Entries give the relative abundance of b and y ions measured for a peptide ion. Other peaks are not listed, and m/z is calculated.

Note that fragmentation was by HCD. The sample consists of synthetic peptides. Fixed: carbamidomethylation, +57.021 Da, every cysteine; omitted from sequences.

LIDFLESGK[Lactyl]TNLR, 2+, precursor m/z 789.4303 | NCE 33
* 1464.769: 2 y12
* 1351.685: 66 y11
* 1236.658: 28 y10
* 1089.590: 48 y9
* 976.506: 100 y8
* 847.463: 74 y7
* 760.431: 34 y6
* 703.410: 7 y5
* 602.355: 2 b5
* 503.294: 12 y4
* 489.271: 13 b4
* 402.246: 6 y3
* 342.202: 44 b3
* 288.203: 4 y2
* 227.175: 44 b2
* 175.119: 13 y1

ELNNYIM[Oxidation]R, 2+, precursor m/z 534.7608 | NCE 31
* 939.472: 1 y7
* 826.388: 89 y6
* 747.367: 1 b6
* 712.345: 45 y5
* 634.283: 4 b5
* 598.302: 59 y4
* 435.238: 100 y3
* 357.177: 10 b3
* 356.676: 1 y5(2+)
* 322.154: 88 y2
* 299.655: 4 y4(2+)
* 243.134: 31 b2
* 175.119: 83 y1

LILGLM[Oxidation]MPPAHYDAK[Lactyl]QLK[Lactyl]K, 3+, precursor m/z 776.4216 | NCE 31
* 1539.817: 30 y12
* 1442.764: 11 y11
* 1353.706: 2 b12
* 1345.711: 13 y10
* 1274.674: 4 y9
* 1190.642: 4 b11
* 1053.583: 2 b10
* 1051.045: 14 y17(2+)
* 994.503: 39 y16(2+)
* 982.546: 6 b9
* 974.552: 7 y7
* 965.992: 11 y15(2+)
* 909.450: 14 y14(2+)
* 859.525: 2 y6
* 835.932: 28 y13(2+)
* 788.441: 1 b7
* 770.412: 100 y12(2+)
* 721.886: 3 y11(2+)
* 673.359: 8 y10(2+)
* 657.400: 11 b6
* 637.841: 2 y9(2+)
* 588.372: 13 y4
* 460.313: 8 y3
* 397.281: 12 b4
* 347.229: 33 y2
* 340.259: 5 b3
* 227.175: 68 b2
* 147.113: 61 y1

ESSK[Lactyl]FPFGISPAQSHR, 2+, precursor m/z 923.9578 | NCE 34
* 1196.617: 100 y11
* 952.496: 23 y9
* 782.390: 39 y7
* 695.358: 21 y6
* 504.230: 12 b4
* 217.082: 14 b2
* 175.119: 64 y1

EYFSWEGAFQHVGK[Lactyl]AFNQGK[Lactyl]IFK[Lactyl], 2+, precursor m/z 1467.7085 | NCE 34
* 1481.648: 4 b12
* 1382.580: 5 b11
* 1117.463: 3 b9
* 970.394: 3 b8
* 527.214: 4 b4
* 479.286: 14 y3
* 440.182: 6 b3
* 366.202: 100 y2
* 293.113: 15 b2
* 219.134: 63 y1
* 110.071: 3 H immonium

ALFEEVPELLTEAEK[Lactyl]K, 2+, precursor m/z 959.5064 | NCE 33
* 1328.731: 13 y11
* 1229.662: 100 y10
* 1132.610: 5 y9
* 1003.567: 9 y8
* 890.483: 9 y7
* 777.399: 15 y6
* 676.351: 7 y5
* 615.335: 5 y10(2+)
* 590.282: 10 b5
* 547.309: 14 y4
* 461.239: 15 b4
* 347.229: 9 y2
* 332.197: 10 b3
* 185.128: 16 b2
* 147.113: 14 y1

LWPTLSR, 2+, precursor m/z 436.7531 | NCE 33
* 759.415: 2 y6
* 573.336: 100 y5
* 476.283: 15 y4
* 375.235: 7 y3
* 300.171: 8 b2
* 287.171: 13 y5(2+)
* 262.151: 3 y2
* 175.119: 14 y1

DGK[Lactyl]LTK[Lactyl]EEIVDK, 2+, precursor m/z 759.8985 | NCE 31
* 1372.684: 11 b11
* 1158.589: 6 b9
* 1033.541: 30 y8
* 932.494: 11 y7
* 732.377: 20 y6
* 686.846: 17 b11(2+)
* 603.335: 12 y5
* 573.816: 2 y9(2+)
* 523.256: 2 b8(2+)
* 486.256: 15 b4
* 474.292: 10 y4
* 373.172: 100 b3
* 361.208: 18 y3
* 262.140: 34 y2
* 173.056: 7 b2
* 147.113: 30 y1

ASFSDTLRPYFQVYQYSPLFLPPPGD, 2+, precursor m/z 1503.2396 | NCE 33
* 1675.812: 1 b14
* 1512.748: 2 b13
* 1413.680: 1 b12
* 1285.621: 1 b11
* 878.437: 5 b8
* 756.878: 1 b13(2+)
* 595.309: 3 y6
* 482.225: 100 y5
* 385.172: 89 y4
* 288.119: 34 y3

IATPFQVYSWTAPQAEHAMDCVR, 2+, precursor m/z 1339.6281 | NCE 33
* 1921.832: 26 y16
* 1758.769: 15 y15
* 1671.737: 23 y14
* 1485.657: 39 y13
* 1384.610: 35 y12
* 1313.573: 100 y11
* 1088.461: 16 y9
* 888.381: 22 y7
* 751.323: 12 y6
* 434.218: 40 y3
* 175.119: 10 y1